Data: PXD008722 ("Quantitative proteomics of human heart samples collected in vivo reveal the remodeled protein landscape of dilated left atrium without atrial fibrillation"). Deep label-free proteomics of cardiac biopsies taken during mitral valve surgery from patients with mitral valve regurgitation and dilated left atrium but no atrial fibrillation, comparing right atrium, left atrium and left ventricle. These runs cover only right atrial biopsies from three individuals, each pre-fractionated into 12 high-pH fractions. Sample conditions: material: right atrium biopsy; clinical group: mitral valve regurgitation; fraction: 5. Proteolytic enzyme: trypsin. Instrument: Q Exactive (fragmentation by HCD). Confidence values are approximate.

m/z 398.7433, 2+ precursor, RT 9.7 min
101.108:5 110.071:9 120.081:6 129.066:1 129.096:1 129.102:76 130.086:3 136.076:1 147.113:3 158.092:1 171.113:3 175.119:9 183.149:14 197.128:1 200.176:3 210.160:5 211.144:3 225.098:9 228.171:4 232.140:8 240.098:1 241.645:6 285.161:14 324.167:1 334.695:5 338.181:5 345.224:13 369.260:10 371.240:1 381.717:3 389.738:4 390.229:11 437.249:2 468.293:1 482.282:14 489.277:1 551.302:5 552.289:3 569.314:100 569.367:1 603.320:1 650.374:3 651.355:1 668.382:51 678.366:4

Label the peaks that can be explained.
ion	m/z
y5	569.314
y6	668.382
y5²⁺	285.161
y4	482.282
y3	345.224
prec-NH3²⁺	390.229
SH internal	225.098
y1	175.119
H immonium	110.071
y2	232.140
y4²⁺	241.645
a1	101.108
y6²⁺	334.695
SHI internal	338.181
b2-H2O	210.160
y5-H2O	551.302
b2	228.171
prec-H2O²⁺	389.738
y6-H2O	650.374
IG internal	171.113
b2-NH3	211.144
a2	200.176
y5-NH3	552.289
VSHI internal	437.249
VSH internal	324.167
y6-NH3	651.355
y1-NH3	158.092

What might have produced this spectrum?
1. KVSHIGR | 99%